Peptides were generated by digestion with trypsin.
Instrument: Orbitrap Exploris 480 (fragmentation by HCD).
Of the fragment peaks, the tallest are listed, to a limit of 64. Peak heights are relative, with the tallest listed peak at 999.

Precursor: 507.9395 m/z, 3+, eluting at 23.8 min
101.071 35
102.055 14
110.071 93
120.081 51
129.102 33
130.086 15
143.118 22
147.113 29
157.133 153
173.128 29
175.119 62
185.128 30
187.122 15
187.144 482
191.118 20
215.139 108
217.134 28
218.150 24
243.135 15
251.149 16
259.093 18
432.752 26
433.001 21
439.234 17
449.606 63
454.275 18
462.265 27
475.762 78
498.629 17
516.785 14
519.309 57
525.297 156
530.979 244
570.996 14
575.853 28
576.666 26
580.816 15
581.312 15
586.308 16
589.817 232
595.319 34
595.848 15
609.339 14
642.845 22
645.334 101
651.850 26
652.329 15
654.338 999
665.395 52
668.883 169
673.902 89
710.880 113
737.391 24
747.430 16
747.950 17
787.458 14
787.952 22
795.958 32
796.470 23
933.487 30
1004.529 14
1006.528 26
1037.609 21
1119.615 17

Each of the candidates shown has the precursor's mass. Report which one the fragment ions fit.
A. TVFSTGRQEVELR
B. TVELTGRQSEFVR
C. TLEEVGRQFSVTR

Option: C; peptide: TLEEVGRQFSVTR.

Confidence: very high
Assigned peaks:
- imm(Q), 101.071
- imm(E), 102.055
- imm(F), 120.081
- y1, 175.119
- a2, 187.144
- b2, 215.139
- int(LE), 243.135
- int(EE), 259.093
- y4, 462.265
- y8++, 475.762
- y9-NH3++, 516.785
- y9++, 525.297
- y10-H2O++, 580.816
- y10-H2O++ 13C, 581.312
- y10++, 589.817
- y5, 609.339
- y11-H2O++, 645.334
- y11++, 654.338
- y12++, 710.880
- y6, 737.391
- y8-NH3, 933.487